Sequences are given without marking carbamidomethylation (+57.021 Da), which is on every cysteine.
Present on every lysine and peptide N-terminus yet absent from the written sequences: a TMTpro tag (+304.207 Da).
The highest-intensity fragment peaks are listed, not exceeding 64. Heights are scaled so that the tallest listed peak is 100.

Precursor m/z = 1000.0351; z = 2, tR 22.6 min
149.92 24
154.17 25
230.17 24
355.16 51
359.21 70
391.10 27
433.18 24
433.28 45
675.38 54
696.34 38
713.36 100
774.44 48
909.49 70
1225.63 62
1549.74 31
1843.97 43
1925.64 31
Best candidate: QNQVSTQPVPQEPSR, 0.90
PTMs: only the fixed ones
Chemical formula: C78[13C]7H140N24[15N]2O29
Calculated monoisotopic mass: 1998.0455 Da
Precursor error: +5.1 ppm
Share of listed intensity explained: 70%
Bonds covered: 6 of 14
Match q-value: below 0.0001
Neutral mass: 1998.056 Da
Fragment ions:
  355.16 PQE internal
  359.21 y3
  433.28 b1
  675.38 b3
  696.34 y6-NH3
  713.36 y6
  774.44 b4
  909.49 y8
  1225.63 y11

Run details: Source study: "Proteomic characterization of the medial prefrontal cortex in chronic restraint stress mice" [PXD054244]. The sample was taken from Mus musculus. Enzymatic digestion was performed using trypsin. Instrument | Orbitrap Fusion Lumos.